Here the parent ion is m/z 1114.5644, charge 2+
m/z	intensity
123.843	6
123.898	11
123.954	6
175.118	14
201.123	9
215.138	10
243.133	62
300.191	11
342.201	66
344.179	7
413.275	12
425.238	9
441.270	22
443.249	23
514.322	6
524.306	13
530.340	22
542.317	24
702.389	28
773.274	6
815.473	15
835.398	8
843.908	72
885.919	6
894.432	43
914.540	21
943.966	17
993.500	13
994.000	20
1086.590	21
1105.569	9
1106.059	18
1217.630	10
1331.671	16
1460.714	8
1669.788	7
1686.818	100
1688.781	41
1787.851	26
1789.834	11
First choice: LEVVTPEENMGDVIGDLNKR (confident, 99%)
Modified residues: none
Monoisotopic mass: 2227.1154 Da
Bonds covered: 13 of 19
Neutral mass: 2227.114 Da
Stretches of unproven order: L1-E2, P6-E7, G11-D12, G15-D16, L17-K19
Assignments: {"1686.82": "y15", "843.91": "y15(2+)", "342.20": "b3", "243.13": "b2", "894.43": "y16(2+)", "702.39": "y6", "1787.85": "y16", "542.32": "b5", "530.34": "y4", "441.27": "b4", "1086.59": "y10", "914.54": "y8", "994.00": "y18(2+) M+1", "1106.06": "prec-NH3(2+)", "943.97": "y17(2+)", "1331.67": "y12", "815.47": "y7", "175.12": "y1", "993.50": "y18(2+)", "524.31": "b5-H2O", "413.28": "a4", "300.19": "int VVT", "1217.63": "y11", "215.14": "a2", "201.12": "int VT", "1460.71": "y13", "835.40": "y15-NH3(2+)", "1669.79": "y15-NH3", "514.32": "a5", "885.92": "y16-NH3(2+)"}

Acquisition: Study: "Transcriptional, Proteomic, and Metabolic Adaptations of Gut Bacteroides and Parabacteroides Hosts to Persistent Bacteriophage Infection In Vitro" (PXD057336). Enzymatic digestion was performed using trypsin. Fragmentation by HCD; spectra measured on Orbitrap Exploris 480.